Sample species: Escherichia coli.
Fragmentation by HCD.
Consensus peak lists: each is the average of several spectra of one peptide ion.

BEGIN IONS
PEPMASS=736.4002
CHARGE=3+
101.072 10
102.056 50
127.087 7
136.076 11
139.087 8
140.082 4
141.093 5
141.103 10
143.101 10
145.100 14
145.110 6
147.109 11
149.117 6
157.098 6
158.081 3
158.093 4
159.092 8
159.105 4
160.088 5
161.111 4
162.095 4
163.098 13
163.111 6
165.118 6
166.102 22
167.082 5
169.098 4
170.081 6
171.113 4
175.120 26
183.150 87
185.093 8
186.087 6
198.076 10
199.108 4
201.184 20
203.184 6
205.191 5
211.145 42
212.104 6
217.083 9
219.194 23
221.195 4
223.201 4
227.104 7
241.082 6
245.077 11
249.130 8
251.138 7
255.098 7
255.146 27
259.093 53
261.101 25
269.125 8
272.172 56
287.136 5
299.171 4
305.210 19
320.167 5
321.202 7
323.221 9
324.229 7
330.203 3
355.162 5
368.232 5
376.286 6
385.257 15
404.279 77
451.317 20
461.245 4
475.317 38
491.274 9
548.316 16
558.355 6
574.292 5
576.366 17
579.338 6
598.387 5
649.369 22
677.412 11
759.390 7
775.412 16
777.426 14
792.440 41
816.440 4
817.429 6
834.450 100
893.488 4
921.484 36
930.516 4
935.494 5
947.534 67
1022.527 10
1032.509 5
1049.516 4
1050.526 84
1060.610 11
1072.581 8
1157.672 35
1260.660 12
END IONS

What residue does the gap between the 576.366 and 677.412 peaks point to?
The difference is 101.046, which corresponds to threonine (T), residue mass 101.048.

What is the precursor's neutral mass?
From (m/z − 1.00728) × 3 we get 2206.179 Da.

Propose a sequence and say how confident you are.
1) [iTRAQ8plex]-VATTDEEPILGQTYLPR, high

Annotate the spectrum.
imm Q at 101.072, imm E at 102.056, imm Y at 136.076, y1-17 at 158.093, int LG at 171.113, y1 at 175.120, int PI-28 at 183.150, int GQ at 186.087, int EP-28 at 199.108, int PI at 211.145, int TD at 217.083, int EP at 227.104, int EE-18 at 241.082, int DE at 245.077, y2-17 at 255.146, int EE at 259.093, int GQT-18 at 269.125, y2 at 272.172, int GQT at 287.136, int LGQ at 299.171, whole tag at 305.210, int PIL at 324.229, y3-17 at 368.232, a1 at 376.286, y3 at 385.257, b1 at 404.279, b2 at 475.317, y4 at 548.316, b3-18 at 558.355, b3 at 576.366, y10^2 at 579.338, y5 at 649.369, b4 at 677.412, y6 at 777.426, b5 at 792.440, y7-17 at 817.429, y7 at 834.450, a6 at 893.488, b6 at 921.484, y8-17 at 930.516, y8 at 947.534, a7 at 1022.527, b7-18 at 1032.509, b7 at 1050.526, y9 at 1060.610, y10 at 1157.672, b9 at 1260.660